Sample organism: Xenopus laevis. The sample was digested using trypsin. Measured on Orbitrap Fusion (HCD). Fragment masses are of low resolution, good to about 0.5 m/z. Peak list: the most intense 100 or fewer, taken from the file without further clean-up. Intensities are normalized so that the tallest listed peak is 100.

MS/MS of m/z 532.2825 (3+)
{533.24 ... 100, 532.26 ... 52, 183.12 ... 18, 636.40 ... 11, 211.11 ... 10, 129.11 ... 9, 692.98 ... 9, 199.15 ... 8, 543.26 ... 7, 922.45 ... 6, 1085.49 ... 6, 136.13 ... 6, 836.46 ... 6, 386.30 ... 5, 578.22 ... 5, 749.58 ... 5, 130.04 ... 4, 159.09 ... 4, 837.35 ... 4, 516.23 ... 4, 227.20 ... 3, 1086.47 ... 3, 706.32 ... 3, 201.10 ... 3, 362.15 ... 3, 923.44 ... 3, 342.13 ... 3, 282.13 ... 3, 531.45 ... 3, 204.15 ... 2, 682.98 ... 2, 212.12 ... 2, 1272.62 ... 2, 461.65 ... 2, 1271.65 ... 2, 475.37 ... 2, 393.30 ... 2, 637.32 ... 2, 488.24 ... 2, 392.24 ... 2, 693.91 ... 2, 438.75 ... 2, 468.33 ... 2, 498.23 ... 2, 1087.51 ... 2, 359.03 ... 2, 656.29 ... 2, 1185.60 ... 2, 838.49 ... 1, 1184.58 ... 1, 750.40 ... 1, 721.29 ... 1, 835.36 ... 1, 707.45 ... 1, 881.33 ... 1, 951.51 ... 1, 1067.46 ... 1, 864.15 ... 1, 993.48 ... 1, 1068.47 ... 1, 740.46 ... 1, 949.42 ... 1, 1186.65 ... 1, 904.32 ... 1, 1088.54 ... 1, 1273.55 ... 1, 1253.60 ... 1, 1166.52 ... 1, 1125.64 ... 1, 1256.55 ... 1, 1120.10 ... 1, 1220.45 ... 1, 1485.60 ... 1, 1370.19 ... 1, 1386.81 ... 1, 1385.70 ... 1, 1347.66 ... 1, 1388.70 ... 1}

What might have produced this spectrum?
  PLISVYSEKGETSGK [99%]

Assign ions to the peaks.
183.12 a2 | 636.40 y12^2 | 211.11 b2 | 129.11 y1-H2O | 692.98 y13^2 | 543.26 y10^2 | 922.45 y9 | 1085.49 y10 | 136.13 Y immonium | 578.22 y6 | 749.58 y14^2 | 1086.47 y10 isotope | 706.32 y7 | 923.44 y9 isotope | 204.15 y2 | 461.65 y9^2 | 1271.65 y12 | 393.30 b4-H2O | 392.24 y4 | 656.29 b6-NH3 | 1185.60 b11-H2O | 1184.58 y11 | 835.36 y8 | 707.45 y7 isotope | 1067.46 y10-H2O | 1068.47 y10-H2O isotope | 740.46 y14-H2O^2 | 1186.65 b11-H2O isotope | 904.32 y9-H2O | 1253.60 y12-H2O